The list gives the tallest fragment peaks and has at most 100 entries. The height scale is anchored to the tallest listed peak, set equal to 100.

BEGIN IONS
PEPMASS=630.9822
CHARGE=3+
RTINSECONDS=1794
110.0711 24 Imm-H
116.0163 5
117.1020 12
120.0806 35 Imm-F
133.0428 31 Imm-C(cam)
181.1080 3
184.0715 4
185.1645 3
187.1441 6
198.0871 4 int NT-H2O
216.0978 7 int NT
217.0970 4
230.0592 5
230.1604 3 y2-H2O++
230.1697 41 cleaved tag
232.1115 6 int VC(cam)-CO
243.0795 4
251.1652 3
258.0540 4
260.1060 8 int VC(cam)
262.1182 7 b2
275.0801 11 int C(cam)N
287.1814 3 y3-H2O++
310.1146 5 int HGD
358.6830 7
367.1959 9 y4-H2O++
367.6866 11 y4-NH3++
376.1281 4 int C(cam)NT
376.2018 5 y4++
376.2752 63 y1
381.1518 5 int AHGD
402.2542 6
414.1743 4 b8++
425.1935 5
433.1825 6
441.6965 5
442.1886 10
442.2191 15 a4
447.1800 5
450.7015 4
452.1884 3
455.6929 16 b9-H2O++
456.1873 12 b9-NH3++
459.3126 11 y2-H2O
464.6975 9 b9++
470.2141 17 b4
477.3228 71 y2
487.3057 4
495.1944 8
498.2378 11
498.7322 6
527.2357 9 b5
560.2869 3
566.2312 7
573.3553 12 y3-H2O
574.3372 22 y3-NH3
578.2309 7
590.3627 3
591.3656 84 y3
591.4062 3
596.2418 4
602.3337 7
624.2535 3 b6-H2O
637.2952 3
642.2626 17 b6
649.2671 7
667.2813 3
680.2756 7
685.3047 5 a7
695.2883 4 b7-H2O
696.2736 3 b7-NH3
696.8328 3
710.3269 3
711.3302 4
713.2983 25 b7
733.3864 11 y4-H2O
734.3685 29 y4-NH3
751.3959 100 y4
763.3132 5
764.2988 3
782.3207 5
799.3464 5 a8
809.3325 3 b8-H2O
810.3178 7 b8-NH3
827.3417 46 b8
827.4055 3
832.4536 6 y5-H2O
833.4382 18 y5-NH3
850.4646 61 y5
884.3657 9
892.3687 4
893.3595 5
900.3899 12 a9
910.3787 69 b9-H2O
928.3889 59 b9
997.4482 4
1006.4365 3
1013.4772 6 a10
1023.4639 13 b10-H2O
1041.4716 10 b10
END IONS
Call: FNAHGDANTIVC(cam)NTK(tmt) - secure
PTMs: carbamidomethylation on C12 and a TMT 6/10/11-plex tag on K15; Calculated mass: 1889.9257 Da; Error: -0.5 ppm; Share of listed intensity explained: 82%; Bonds covered: 12 of 14; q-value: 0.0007; Protein: Galectin-1 (Lgals1, P16045); Residues whose order the peaks leave open: F1-N2, A3-H4

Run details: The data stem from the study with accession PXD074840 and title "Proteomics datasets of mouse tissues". Sample: Mus musculus. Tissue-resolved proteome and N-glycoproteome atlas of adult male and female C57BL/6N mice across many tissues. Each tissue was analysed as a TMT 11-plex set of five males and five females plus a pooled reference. Conditions of this sample: strain: C57BL/6N; sex: male and female mixed in TMT set. Digestion: trypsin. Data were collected with HCD fragmentation on Orbitrap Exploris 240.